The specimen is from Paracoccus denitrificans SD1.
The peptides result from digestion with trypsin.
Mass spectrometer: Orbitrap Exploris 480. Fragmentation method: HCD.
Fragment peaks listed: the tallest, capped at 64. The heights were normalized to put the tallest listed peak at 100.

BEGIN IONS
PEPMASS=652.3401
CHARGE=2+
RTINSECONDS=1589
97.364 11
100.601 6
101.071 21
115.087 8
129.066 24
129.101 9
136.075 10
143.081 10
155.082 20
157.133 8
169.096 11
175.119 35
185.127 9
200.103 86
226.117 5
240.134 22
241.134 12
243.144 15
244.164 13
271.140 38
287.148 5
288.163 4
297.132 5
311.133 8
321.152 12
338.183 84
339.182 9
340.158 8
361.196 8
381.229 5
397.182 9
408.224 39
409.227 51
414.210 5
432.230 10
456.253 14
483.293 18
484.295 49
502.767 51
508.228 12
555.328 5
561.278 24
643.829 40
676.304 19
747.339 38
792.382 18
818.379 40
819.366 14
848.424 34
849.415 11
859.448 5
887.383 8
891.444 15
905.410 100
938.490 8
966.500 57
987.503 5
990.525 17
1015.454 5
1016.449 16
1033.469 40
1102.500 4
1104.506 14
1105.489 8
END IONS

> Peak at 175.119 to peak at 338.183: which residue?
Spacing 163.064 -> tyrosine (Y), residue mass 163.063.

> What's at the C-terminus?
R = arginine.

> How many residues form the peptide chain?
11 residues.

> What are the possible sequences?
IADRPNIGEYR, probability 99%

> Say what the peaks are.
136.08 (immonium Y), 157.13 (a2), 175.12 (y1), 185.13 (b2), 321.15 (y2-NH3), 338.18 (y2), 456.25 (b4), 502.77 (y8 2+), 643.83 (p-NH3 2+), 848.42 (y7), 966.50 (b9), 987.50 (y8-NH3)
Probably mixed in: GAAAQSAADEAWR (2+, m/z 652.30): 129.07 (b2), 200.10 (b3), 271.14 (b4), 361.20 (y2), 561.28 (y4), 676.30 (y5), 747.34 (y6), 818.38 (y7), 905.41 (y8), 1033.47 (y9), 1104.51 (y10)